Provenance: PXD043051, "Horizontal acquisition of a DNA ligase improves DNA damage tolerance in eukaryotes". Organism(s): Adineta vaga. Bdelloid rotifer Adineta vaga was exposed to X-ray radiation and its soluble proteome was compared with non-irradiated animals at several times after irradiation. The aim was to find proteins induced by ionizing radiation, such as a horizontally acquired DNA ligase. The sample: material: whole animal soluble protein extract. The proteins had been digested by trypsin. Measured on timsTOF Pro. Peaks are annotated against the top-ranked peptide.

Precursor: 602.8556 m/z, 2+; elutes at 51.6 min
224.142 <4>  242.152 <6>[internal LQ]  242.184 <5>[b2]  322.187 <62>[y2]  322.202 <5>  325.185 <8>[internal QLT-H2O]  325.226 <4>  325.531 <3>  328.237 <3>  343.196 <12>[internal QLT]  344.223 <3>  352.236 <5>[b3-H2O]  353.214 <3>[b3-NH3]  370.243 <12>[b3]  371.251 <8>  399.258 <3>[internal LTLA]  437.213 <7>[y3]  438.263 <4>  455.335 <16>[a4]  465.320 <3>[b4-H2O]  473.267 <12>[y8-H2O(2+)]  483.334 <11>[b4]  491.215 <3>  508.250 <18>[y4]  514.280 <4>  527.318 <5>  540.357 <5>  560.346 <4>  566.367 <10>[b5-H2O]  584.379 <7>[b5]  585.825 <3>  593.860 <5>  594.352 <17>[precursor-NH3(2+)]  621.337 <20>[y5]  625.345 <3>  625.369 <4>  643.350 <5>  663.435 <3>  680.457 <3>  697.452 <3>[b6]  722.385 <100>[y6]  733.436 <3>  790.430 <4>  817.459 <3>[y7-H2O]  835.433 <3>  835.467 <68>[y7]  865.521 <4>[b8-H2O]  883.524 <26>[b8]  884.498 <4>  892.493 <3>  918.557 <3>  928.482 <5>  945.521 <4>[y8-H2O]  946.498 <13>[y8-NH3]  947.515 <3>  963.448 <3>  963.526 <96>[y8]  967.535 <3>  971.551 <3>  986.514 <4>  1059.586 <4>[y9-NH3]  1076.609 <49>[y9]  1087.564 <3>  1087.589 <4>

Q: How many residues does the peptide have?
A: Its length is 10 residues.

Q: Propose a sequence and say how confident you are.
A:
1) KLQLTLADFR | very high

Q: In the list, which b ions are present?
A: b2, b3, b4, b5, b6 and b8.

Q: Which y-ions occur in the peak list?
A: y2, y3, y4, y5, y6, y7, y8 and y9.

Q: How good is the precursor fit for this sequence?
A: Calculated m/z: 602.8561; error: -0.8 ppm.

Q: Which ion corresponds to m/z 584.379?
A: The ion b5 gives the peak at m/z 584.379; it corresponds to the first 5 residues (KLQLT), charge 1+.